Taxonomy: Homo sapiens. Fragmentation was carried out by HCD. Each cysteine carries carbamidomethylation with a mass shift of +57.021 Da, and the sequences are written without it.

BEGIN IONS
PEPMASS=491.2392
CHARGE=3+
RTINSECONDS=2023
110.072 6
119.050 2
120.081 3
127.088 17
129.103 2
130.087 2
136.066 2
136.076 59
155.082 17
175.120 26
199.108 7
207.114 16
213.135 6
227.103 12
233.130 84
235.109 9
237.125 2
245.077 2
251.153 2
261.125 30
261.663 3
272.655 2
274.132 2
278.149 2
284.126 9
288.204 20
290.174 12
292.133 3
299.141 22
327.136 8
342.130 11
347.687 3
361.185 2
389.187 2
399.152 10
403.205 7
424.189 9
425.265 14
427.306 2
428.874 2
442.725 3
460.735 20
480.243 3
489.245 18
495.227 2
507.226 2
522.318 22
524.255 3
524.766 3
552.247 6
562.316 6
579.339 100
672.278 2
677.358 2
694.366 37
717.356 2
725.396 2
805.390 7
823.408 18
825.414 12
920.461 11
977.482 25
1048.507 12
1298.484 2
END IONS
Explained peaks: {"175.120": "y1 +R", "288.204": "y2 +L", "425.265": "y3 +H", "213.135": "y3(2+)", "522.318": "y4 +P", "261.663": "y4(2+)", "579.339": "y5 +G", "290.174": "y5(2+)", "694.366": "y6 +D", "347.687": "y6(2+)", "823.408": "y7 +E", "920.461": "y8 +P", "460.735": "y8(2+)", "977.482": "y9 +G", "489.245": "y9(2+)", "524.766": "y10(2+) +A", "261.125": "b2 +PY", "424.189": "b3 +Y", "495.227": "b4 +A", "552.247": "b5 +G", "562.316": "y5-NH3", "403.205": "y7-H2O(2+)", "480.243": "y9-H2O(2+)", "233.130": "a2", "524.255": "a5", "127.088": "GP-CO internal", "155.082": "GP internal", "199.108": "PE-CO internal", "207.114": "YA-CO internal", "227.103": "PE internal", "235.109": "YA internal", "245.077": "ED internal", "251.153": "HL internal", "284.126": "GPE internal", "292.133": "YAG internal", "299.141": "YY-CO internal", "327.136": "YY internal", "342.130": "PED internal", "389.187": "YAGP internal", "399.152": "GPED internal", "110.072": "imm. H", "136.076": "imm. Y"}
Best hit: PYYAGPEDGPHLR (confidence 99%)
Modifications: none
Bonds covered: 11 of 12
Protein: TBC1 domain family member 25 (TBC1D25, Q3MII6)
Protein's organism: Homo sapiens
Stretches of unproven order: P1-Y2